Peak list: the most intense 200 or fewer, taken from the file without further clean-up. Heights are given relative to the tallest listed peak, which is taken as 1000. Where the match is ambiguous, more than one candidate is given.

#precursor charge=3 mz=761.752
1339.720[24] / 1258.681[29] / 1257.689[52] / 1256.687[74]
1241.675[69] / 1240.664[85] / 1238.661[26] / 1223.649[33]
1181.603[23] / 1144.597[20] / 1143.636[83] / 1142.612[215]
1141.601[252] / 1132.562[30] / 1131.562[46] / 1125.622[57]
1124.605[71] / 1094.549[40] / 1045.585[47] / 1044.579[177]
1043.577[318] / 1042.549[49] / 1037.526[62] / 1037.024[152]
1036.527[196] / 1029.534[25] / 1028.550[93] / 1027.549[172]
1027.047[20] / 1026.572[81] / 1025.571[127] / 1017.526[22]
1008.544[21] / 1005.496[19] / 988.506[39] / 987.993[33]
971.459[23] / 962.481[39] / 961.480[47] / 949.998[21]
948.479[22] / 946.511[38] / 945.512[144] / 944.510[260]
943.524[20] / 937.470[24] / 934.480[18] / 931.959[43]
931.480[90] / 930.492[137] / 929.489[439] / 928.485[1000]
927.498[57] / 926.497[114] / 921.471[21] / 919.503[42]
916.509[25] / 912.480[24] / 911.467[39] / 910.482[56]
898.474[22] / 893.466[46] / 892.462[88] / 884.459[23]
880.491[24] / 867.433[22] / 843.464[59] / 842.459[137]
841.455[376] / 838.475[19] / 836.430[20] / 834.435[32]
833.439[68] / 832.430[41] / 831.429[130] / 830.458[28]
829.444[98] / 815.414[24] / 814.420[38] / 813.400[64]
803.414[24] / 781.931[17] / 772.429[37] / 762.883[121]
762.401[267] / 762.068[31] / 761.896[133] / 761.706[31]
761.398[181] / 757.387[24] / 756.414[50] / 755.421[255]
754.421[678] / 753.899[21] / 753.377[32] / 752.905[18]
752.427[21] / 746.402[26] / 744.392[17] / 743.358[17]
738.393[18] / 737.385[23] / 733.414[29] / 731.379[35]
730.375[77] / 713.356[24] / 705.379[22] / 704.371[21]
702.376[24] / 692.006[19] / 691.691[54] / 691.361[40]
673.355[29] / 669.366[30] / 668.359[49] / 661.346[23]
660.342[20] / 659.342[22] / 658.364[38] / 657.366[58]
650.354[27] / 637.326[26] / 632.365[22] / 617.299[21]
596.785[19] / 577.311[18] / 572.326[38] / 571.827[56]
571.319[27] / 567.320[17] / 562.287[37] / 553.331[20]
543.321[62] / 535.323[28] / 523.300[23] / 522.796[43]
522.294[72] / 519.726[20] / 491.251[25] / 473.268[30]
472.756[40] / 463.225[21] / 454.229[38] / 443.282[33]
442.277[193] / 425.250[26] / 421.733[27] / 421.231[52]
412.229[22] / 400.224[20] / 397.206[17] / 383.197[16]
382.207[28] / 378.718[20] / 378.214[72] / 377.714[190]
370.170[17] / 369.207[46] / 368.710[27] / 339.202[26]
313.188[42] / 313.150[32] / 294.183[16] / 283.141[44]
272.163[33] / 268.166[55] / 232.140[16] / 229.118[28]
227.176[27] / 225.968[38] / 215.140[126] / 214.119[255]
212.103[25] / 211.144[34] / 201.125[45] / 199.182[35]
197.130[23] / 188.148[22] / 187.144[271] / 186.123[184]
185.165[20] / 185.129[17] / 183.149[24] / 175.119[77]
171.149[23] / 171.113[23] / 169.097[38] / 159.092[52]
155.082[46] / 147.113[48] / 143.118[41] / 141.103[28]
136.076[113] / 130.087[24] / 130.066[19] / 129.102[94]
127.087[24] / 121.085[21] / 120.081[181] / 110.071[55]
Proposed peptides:
1. TLGPLADYLVVNVSSPNTPGLR: very high, 99%
Mods: none
Formula: C102H167N27O32
Explained intensity: 63%
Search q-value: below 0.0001
Neutral mass: 2282.234 Da
Residues whose order the peaks leave open: T1-L2, P4-A6, P19-L21
Peaks accounted for:
internal-GP-CO 127.087
Imm-Y 136.076
internal-LG-CO 143.118
internal-GP 155.082
internal-LG 171.113
y1 175.119
internal-PL-CO 183.149
internal-LA 185.129
internal-VN-CO 186.123
a2 187.144
a2 13C 188.148
b2-H2O 197.130
internal-PL 211.144
internal-PN 212.103
internal-VN 214.119
b2 215.140
internal-LGP 268.166
b3 272.163
internal-PNT 313.150
internal-VVN 313.188
internal-GPLA 339.202
y7-H2O^2 368.710
internal-NTPG 370.170
y7^2 377.714
y7^2 13C 378.214
y7^2 13C2 378.718
internal-PLAD 397.206
y8-H2O^2 412.229
y8^2 421.231
y8^2 13C 421.733
y4-NH3 425.250
y4 442.277
y4 13C 443.282
internal-DYLV 491.251
b6-H2O 535.323
y5 543.321
b6 553.331
b7-H2O 650.354
y6 657.366
y6 13C 658.364
b7 668.359
b7 13C 669.366
internal-PLADYL 673.355
y7-NH3 737.385
y7-NH3 13C 738.393
y7 754.421
y7 13C 755.421
b8 831.429
b8 13C 832.430
y8 841.455
y8 13C 842.459
y8 13C2 843.464
y17-H2O^2 892.462
y9-H2O 910.482
y9-NH3 911.467
a9 916.509
b9-H2O 926.497
b9-H2O 13C 927.498
y9 928.485
y9 13C 929.489
y9 13C2 930.492
b9 944.510
b9 13C 945.512
b9 13C2 946.511
b10-H2O 1025.571
b10-H2O 13C 1026.572
y10 1027.549
y10 13C 1028.550
b10 1043.577
b10 13C 1044.579
b10 13C2 1045.585
y11 1141.601
y11 13C 1142.612
y12-NH3 1223.649
y12 1240.664
y12 13C 1241.675
b12 1256.687
b12 13C 1257.689
y13 1339.720

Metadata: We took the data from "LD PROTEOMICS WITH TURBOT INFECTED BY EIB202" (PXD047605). The sample was prepared from Scophthalmus maximus. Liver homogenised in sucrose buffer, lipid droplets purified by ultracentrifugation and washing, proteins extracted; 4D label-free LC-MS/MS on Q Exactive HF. Conditions of this sample: material: liver lipid droplets; time: 48 hours post-injection; treatment: PBS injection (control). Digested with trypsin. The spectra come from Q Exactive HF, and fragmentation was by HCD.